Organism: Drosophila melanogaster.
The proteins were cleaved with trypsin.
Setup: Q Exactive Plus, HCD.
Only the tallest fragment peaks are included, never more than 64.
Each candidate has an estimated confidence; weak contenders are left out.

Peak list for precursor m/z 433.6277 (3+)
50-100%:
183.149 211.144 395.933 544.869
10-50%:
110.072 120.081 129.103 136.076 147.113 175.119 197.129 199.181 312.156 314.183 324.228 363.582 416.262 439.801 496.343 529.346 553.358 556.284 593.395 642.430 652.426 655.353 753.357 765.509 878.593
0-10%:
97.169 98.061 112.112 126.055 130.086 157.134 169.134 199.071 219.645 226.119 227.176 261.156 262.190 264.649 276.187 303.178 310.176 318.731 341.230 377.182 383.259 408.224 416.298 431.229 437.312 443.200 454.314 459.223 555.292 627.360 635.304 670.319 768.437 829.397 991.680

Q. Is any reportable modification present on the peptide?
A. None to report.

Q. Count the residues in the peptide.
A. Length: 11 residues.

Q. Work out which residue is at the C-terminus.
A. Residue: arginine (R).

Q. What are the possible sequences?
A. LPPILIVHLKR [99%]

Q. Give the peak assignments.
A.
- 395.933: y10³⁺
- 544.869: y9²⁺
- 183.149: a2
- 211.144: b2
- 878.593: y7
- 439.801: y7²⁺
- 175.119: y1
- 363.582: y9³⁺
- 765.509: y6
- 652.426: y5
- 593.395: y10²⁺
- 324.228: internal-PIL
- 553.358: y4
- 110.072: imm. H
- 496.343: y8²⁺
- 199.181: internal-IL-CO
- 416.298: y3
- 227.176: internal-IL
- 437.312: internal-PILI
- 383.259: y6²⁺
- 991.680: y8